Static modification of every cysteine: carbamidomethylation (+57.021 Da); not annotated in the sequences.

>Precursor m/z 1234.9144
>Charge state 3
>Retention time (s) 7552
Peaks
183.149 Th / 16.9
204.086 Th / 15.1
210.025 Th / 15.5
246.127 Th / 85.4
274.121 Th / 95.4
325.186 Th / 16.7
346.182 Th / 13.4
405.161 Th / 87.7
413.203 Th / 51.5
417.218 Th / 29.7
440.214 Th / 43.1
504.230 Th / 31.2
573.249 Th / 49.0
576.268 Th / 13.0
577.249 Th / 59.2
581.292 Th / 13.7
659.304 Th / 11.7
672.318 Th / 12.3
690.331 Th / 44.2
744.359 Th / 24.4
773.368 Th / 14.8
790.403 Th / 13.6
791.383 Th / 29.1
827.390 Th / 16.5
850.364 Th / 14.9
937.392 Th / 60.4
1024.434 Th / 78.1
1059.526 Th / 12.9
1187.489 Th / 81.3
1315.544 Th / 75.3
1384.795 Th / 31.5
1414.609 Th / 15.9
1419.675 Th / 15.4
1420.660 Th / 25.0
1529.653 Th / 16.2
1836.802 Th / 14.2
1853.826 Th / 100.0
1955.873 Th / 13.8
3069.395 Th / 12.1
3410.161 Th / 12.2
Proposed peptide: CIMVSVTPAPSLDYTLTPLNDVQYSSCLCANGR
Reliability: 0.99
Modifications: only the fixed ones
Chemical formula: C157H252N42O53S4
Monoisotopic mass: 3701.7198 Da
Precursor mass error: +0.4 ppm
Matched intensity: 83%
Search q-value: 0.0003
Species: Salmo salar
Neutral mass: 3701.721 Da
Fragment matches:
1853.826	y16
274.121	b2
405.161	b3
246.127	a2
1187.489	y10
1024.434	y9
1315.544	y11
937.392	y8
577.249	y5
413.203	int PSLD
573.249	b5-H2O
690.331	b6
440.214	int PLND
504.230	b4
417.218	y4
791.383	b7
325.186	int PLN
1529.653	y13
1414.609	y12
850.364	y7
773.368	b7-H2O
1836.802	y16-NH3
581.292	int PAPSLD
346.182	y3
576.268	int PSLDY
672.318	b6-H2O

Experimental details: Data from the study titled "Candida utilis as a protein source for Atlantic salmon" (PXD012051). This sample is of Salmo salar origin. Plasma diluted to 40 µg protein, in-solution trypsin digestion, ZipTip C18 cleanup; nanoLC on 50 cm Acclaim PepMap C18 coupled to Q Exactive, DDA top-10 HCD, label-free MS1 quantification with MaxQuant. The sample: material: blood plasma. Cleaved with trypsin. Mass spectrometer: Q Exactive.